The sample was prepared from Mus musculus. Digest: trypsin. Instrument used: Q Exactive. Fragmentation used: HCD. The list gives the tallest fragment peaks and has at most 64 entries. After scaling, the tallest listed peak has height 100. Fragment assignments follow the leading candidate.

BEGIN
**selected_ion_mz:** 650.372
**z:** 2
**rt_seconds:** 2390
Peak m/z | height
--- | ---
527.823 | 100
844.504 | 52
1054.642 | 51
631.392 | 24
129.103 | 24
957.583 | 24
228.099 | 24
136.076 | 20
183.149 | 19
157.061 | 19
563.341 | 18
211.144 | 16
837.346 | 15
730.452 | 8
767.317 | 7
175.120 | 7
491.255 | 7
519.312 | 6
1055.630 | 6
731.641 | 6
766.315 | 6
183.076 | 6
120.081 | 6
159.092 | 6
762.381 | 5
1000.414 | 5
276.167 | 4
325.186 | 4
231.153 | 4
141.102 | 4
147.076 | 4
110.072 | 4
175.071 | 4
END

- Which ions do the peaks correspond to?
  y1 +R	175.120
y2 +T	276.167
y4 +K(gg)L	631.392
y5 +V	730.452
y6 +N	844.504
y7 +L	957.583
y8 +P	1054.642
y8(2+)	527.823
y9(2+) +A	563.341
b2 +SS	175.071
y8-NH3(2+)	519.312
b2-H2O	157.061
b3-H2O	228.099
a2	147.076
int PL-CO	183.149
int PL	211.144
int PLN	325.186

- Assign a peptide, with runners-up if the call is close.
  SSAPLNVK(gg)LTR (near certain)

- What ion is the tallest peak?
  The peak at m/z 527.823 is y8(2+): the last 8 residues (PLNVKLTR), charge 2+.

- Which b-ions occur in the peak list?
  b2.